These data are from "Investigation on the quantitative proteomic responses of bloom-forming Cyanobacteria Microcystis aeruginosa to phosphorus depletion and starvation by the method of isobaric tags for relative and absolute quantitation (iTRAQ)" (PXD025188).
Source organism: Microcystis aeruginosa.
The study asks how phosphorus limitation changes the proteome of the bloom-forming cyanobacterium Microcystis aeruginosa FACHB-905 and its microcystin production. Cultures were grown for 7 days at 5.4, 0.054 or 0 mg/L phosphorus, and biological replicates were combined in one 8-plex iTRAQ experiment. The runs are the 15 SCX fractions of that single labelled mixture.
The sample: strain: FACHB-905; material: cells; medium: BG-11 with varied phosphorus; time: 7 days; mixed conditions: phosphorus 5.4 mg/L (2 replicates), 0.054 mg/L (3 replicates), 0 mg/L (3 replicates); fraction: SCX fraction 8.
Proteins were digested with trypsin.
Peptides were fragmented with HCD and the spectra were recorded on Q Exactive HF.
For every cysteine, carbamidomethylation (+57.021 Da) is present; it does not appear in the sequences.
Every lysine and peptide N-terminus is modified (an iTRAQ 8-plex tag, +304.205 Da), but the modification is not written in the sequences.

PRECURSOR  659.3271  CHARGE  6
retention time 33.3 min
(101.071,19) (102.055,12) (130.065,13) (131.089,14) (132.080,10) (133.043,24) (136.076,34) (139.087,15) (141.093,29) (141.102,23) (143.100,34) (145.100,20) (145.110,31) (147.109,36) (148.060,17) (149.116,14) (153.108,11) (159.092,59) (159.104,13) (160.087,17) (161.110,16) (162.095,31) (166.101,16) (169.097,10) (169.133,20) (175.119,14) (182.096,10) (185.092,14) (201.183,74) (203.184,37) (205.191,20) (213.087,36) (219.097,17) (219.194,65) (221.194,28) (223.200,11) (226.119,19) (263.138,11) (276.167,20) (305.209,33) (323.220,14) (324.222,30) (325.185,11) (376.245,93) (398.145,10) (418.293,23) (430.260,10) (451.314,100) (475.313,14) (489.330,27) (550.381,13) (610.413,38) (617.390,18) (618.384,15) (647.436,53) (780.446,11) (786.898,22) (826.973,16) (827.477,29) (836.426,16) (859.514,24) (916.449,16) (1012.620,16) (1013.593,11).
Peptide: AIQYVQSHPDEVCPAGWQEGDATM(ox)VPDPVK as its M+2 isotope
Probability: 0.85
Runners-up: another sequence or form, probability 0.15
Formula: C159[13C]14H266N44[15N]2O55S2 | Matched intensity: 40% | Protein: thioredoxin-dependent peroxiredoxin (MAE_35830, B0JNH5) | Location: 162-191 | Order not shown by the fragments: V5-E11, P14-V25, P26-D27
Peaks accounted for:
451.314  y1+ +K
550.381  y2+ +V
647.436  y3+ +P
324.222  y3++
859.514  y5+ +PD
430.260  y5++
376.245  b1+ +A
489.330  b2+ +I
617.390  b3+ +Q
780.446  b4+ +Y
786.898  b11++
836.426  b12++ +V
916.449  b13++ +C
226.119  int PAG
101.071  Q immonium
102.055  E immonium
133.043  C(cam) immonium
136.076  Y immonium
159.092  W immonium
305.209  tag ion